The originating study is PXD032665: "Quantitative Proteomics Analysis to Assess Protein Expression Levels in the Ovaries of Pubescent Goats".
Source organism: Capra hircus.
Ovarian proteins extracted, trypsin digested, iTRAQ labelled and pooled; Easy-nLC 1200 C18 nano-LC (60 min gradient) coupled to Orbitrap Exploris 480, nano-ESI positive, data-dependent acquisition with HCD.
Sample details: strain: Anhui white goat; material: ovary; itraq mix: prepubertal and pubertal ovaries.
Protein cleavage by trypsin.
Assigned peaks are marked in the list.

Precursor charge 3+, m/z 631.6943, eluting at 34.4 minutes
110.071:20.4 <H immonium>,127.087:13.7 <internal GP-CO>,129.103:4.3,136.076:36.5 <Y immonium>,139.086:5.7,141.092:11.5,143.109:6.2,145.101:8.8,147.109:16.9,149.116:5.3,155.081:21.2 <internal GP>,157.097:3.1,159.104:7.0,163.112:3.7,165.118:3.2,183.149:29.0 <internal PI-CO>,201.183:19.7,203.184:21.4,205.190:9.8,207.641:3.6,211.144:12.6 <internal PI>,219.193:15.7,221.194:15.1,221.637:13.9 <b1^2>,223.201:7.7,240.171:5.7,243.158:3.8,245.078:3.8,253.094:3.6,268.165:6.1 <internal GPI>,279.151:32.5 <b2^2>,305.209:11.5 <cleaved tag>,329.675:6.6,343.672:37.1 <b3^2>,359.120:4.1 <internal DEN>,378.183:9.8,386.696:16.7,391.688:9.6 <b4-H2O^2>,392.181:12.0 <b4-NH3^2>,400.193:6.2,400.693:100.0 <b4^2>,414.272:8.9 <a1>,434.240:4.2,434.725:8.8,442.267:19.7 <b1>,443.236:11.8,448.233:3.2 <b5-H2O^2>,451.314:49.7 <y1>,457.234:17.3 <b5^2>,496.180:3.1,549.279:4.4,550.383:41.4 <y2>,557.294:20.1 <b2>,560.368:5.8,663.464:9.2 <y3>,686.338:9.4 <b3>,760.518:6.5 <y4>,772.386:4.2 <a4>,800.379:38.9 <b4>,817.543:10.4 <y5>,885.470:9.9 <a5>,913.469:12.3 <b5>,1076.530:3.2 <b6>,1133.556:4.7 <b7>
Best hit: [iTRAQ8plex]-HDENLYGPIVK[iTRAQ8plex]
Assignment confidence: high
Other possibilities: none
Monoisotopic mass: 1892.0617 Da; Bonds covered: 10 of 10; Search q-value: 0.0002